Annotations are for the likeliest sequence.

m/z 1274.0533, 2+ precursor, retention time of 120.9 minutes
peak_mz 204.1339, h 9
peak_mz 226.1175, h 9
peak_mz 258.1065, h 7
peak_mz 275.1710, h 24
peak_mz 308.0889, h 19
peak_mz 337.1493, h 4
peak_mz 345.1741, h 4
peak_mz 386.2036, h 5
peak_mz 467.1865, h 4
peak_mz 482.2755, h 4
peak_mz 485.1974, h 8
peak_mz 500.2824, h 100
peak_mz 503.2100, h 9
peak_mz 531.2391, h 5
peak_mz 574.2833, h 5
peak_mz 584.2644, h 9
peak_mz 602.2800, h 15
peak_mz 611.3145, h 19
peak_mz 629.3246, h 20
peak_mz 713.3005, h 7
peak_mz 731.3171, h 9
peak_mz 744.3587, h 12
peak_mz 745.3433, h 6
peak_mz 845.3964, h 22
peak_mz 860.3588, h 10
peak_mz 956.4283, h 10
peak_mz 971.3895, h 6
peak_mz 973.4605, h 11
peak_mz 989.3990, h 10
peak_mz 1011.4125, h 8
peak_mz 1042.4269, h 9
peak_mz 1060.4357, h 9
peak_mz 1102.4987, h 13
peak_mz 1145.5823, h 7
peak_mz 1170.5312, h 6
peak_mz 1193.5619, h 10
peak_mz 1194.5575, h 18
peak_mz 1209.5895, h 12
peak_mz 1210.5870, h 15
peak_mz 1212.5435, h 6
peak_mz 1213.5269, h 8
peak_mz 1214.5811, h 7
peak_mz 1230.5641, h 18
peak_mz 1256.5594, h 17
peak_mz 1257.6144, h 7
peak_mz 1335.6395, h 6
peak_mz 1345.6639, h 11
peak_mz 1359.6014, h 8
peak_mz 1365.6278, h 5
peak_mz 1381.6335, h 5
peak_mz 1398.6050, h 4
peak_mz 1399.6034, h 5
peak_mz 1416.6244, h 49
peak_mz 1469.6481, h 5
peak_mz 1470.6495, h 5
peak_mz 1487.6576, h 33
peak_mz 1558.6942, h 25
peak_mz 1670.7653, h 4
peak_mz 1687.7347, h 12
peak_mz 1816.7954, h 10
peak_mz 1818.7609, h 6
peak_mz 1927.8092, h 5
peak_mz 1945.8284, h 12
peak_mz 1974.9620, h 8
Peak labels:
y2 204.1339
y3 275.1710
y5 500.2824
y6 629.3246
y7 744.3587
y8 845.3964
y9 973.4605
y10 1102.4987
y11 1230.5641
y12 1359.6014
y13 1416.6244
y14 1487.6576
y15 1558.6942
y16 1687.7347
y17 1816.7954
y18 1945.8284
b3 258.1065
b6 503.2100
b7 602.2800
b8 731.3171
b9 860.3588
b10 989.3990
b11 1060.4357
y4-NH3 386.2036
y6-H2O 611.3145
y9-NH3 956.4283
y11-H2O 1212.5435
y11-NH3 1213.5269
y13-H2O 1398.6050
y13-NH3 1399.6034
y14-H2O 1469.6481
y14-NH3 1470.6495
y18-H2O 1927.8092
b6-H2O 485.1974
b7-H2O 584.2644
b8-H2O 713.3005
b10-H2O 971.3895
b11-H2O 1042.4269
a7 574.2833
int. PQ 226.1175
int. TSGV 345.1741
Putative peptide: AADTSGVEEEAAGEQEQTDEPQAGK (confidence 0.99)
Molecular formula: C101H159N29O48
Calculated monoisotopic mass: 2546.0892 Da
Precursor error: +1.1 ppm
Share of listed intensity explained: 75%
Protein's organism: Danio rerio
Residues whose order the peaks leave open: A1-D3, T4-G6, P21-Q22, G24-K25

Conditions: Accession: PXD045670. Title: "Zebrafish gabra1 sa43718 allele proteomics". organism=Danio rerio. The sample: material: whole brain homogenate. The peptides result from digestion with trypsin. What were the spectra measured on? Q Exactive.